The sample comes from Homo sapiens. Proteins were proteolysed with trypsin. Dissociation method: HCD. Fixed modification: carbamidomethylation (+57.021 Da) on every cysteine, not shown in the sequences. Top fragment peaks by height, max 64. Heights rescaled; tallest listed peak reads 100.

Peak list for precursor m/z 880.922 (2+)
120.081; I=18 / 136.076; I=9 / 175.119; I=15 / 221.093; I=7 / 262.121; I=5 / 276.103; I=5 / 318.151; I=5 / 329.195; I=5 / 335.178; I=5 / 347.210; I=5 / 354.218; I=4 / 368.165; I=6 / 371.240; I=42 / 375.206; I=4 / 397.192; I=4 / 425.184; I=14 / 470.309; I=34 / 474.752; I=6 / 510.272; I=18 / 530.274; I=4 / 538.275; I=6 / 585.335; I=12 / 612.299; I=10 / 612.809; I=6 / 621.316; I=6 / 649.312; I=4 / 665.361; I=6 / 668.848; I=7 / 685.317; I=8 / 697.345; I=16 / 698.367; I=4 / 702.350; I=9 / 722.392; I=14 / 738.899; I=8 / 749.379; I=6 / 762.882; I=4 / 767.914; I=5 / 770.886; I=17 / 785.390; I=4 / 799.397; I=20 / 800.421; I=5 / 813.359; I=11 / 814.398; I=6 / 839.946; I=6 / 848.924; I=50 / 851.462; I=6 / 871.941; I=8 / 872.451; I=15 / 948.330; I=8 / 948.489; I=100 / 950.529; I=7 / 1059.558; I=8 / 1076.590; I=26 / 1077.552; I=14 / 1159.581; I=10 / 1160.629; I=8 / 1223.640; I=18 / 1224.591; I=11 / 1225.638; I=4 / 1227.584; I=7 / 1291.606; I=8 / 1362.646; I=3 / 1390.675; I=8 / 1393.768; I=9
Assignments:
  120.081 Imm-F
  136.076 Imm-Y
  175.119 y1+
  221.093 b2+
  262.121 internal GFG
  276.103 internal M(ox)Q
  318.151 internal GLM(ox)
  354.218 y3-NH3+
  368.165 b3+
  371.240 y3+
  375.206 internal GFGL
  397.192 a4+
  425.184 b4+
  470.309 y4+
  474.752 y8++
  510.272 a5+
  530.274 y9-NH3++
  538.275 b5+
  585.335 y5+
  612.299 y10++
  668.848 y11++
  697.345 y12++
  722.392 y6+
  770.886 y13++
  799.397 y14++
  813.359 b7+
  848.924 p-CH4SO++
  948.489 y8+
Peptide matches:
1) YGFGLM(ox)QPEHDVPVR (confident)
Mods: oxidation on M6; Chemical formula: C79H117N21O23S; Monoisotopic mass: 1759.8352 Da; Explained intensity: 63%; Source protein: Prostacyclin synthase (PTGIS, Q16647); Location: 481-495; Organism: Homo sapiens; Precursor neutral mass: 1759.829 Da; Order not shown by the fragments: M6-Q7, P8-E9, P13-V14